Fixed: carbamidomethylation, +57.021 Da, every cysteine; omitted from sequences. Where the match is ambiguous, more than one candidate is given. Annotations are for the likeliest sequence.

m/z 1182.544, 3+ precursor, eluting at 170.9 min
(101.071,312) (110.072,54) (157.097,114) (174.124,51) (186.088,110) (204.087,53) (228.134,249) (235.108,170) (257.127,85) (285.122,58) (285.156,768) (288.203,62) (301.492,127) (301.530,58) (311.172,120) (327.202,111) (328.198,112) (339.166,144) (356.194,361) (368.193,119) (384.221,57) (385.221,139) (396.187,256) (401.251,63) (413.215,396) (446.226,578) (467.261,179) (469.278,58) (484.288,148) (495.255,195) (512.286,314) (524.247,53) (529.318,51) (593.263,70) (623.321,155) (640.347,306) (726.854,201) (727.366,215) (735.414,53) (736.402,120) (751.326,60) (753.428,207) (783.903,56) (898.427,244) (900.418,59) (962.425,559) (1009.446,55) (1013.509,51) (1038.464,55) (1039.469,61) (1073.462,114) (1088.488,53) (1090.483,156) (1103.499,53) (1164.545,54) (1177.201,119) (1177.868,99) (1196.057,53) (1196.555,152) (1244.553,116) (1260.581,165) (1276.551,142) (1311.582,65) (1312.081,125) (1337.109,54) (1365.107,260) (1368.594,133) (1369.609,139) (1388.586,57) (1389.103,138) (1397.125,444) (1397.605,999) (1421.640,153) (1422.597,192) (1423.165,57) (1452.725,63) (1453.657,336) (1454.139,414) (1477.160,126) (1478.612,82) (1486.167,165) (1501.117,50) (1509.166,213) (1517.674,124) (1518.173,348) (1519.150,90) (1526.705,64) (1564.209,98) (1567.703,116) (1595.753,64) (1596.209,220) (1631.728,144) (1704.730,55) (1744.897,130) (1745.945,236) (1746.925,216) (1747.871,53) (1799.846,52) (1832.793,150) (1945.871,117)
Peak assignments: 446.226 y4+, 593.263 y5+, 751.326 y7+, 962.425 y9+, 1090.483 y10+, 1260.581 y12+, 1526.705 y14+, 900.418 y16++, 1038.464 y18++, 1196.057 y20++, 1311.582 y22++, 1368.594 y23++, 1397.125 y24++, 1453.657 y25++, 1517.674 y26++, 1595.753 y28++, 157.097 b2+, 285.156 b3+, 356.194 b4+, 413.215 b5+, 512.286 b6+, 640.347 b7+, 753.428 b8+, 898.427 y9-CH4SO+, 1073.462 y10-NH3+, 1945.871 y17-NH3+, 1365.107 y24-CH4SO++, 1388.586 y24-NH3++, 1509.166 y26-NH3++, 339.166 b4-NH3+, 396.187 b5-NH3+, 495.255 b6-NH3+, 623.321 b7-NH3+, 735.414 b8-H2O+, 736.402 b8-NH3+, 328.198 a4+, 385.221 a5+, 484.288 a6+, 186.088 GQ internal, 228.134 VQ internal, 257.127 GQA internal, 101.071 immonium Q, 110.072 immonium H, 1312.081 y22++ iso1, 1518.173 y26++ iso1
Suggested sequence: VGQAGVQIGNACWELYCLEHGIQPNGTM[Oxidation]PSDK
Assignment confidence: 99%
Modifications: oxidation on M28; Formula: C151H233N43O50S3; Theoretical neutral mass: 3544.6174 Da; Share of listed intensity explained: 56%; Bond coverage: 19 of 31; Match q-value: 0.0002; Peptide ends: one end was not made by the enzyme; Stretches of unproven order: V1-G2, A11-C12, W13-E14, L15-Y16, C17-L18, E19-H20, G21-I22, P24-N25, G26-T27, P29-K32

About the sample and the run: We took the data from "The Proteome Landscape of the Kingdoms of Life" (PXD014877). The sample: organism: Gallus gallus; fraction: high-pH fraction 7. The peptides result from digestion with trypsin. Instrument: Q Exactive (fragmentation by HCD).